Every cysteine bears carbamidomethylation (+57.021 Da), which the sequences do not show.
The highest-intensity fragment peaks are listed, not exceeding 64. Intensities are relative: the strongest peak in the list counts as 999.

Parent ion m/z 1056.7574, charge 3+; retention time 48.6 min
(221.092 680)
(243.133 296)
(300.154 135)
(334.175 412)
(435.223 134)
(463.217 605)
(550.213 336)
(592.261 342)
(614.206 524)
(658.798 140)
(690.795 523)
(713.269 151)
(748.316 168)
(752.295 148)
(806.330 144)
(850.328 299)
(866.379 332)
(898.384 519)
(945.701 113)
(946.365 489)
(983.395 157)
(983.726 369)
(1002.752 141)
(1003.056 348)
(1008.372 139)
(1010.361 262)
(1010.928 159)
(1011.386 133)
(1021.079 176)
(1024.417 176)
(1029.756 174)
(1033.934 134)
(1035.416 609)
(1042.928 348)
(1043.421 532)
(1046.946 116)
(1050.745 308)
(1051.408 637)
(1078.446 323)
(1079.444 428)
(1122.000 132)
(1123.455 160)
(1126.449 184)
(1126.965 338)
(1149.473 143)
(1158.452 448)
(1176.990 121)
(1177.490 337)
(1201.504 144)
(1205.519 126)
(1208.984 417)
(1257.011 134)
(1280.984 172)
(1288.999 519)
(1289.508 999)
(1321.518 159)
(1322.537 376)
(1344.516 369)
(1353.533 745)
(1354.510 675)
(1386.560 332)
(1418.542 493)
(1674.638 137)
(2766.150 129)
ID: YGLEECTCASSDGKDDKELCHVCCM[+15.9949]K [0.99]
Mods: oxidation on M25
Formula: C124H198N36O49S6
Theoretical neutral mass: 3167.2433 Da
Mass error: +2.2 ppm
Matched intensity: 68%
Protein match: Disintegrin and metalloproteinase domain-containing protein 10 (ADAM10, O14672)
Location: 575-600
Order not shown by the fragments: Y1-G2, S10-D12, G13-D15, K17-E18, C23-K26
Annotation:
(221.092 680) "b2"
(243.133 296) "int. LE"
(300.154 135) "int. GLE"
(334.175 412) "b3"
(435.223 134) "a4"
(463.217 605) "b4"
(550.213 336) "y4-CH4SO"
(592.261 342) "b5"
(614.206 524) "y4"
(658.798 140) "y10-CH4SO++"
(690.795 523) "y10++"
(713.269 151) "y5"
(748.316 168) "y11++"
(752.295 148) "b6"
(806.330 144) "n/a"
(850.328 299) "y6"
(866.379 332) "y14-CH4SO++"
(898.384 519) "y14++"
(945.701 113) "y23+++"
(946.365 489) "y7-CH4SO"
(983.395 157) "y24+++"
(983.726 369) "y24+++ isotope"
(1002.752 141) "n/a"
(1003.056 348) "n/a"
(1008.372 139) "n/a"
(1010.361 262) "y7"
(1010.928 159) "y17-CH4SO++"
(1011.386 133) "n/a"
(1021.079 176) "n/a"
(1024.417 176) "n/a"
(1029.756 174) "n/a"
(1033.934 134) "y17-H2O++"
(1035.416 609) "prec-CH4SO+++"
(1042.928 348) "y17++"
(1043.421 532) "y17++ isotope"
(1046.946 116) "n/a"
(1050.745 308) "prec-H2O+++"
(1051.408 637) "n/a"
(1078.446 323) "y18++"
(1079.444 428) "n/a"
(1122.000 132) "n/a"
(1123.455 160) "y8"
(1126.449 184) "n/a"
(1126.965 338) "n/a"
(1149.473 143) "n/a"
(1158.452 448) "y19++"
(1176.990 121) "y20-CH4SO++"
(1177.490 337) "n/a"
(1201.504 144) "n/a"
(1205.519 126) "n/a"
(1208.984 417) "y20++"
(1257.011 134) "n/a"
(1280.984 172) "n/a"
(1288.999 519) "y21++"
(1289.508 999) "y21++ isotope"
(1321.518 159) "y22-CH4SO++"
(1322.537 376) "n/a"
(1344.516 369) "y22-H2O++"
(1353.533 745) "y22++"
(1354.510 675) "n/a"
(1386.560 332) "n/a"
(1418.542 493) "n/a"
(1674.638 137) "n/a"
(2766.150 129) "n/a"

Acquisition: The sample was prepared from Homo sapiens. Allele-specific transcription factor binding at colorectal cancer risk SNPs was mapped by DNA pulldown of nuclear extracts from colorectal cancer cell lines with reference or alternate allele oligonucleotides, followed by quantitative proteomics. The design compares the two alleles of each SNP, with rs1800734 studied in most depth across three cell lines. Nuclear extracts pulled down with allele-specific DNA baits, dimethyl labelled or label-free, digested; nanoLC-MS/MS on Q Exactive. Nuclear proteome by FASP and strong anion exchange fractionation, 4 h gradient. Recorded for this sample: strain: LoVo. Proteolysis: trypsin. The experiment used HCD for fragmentation.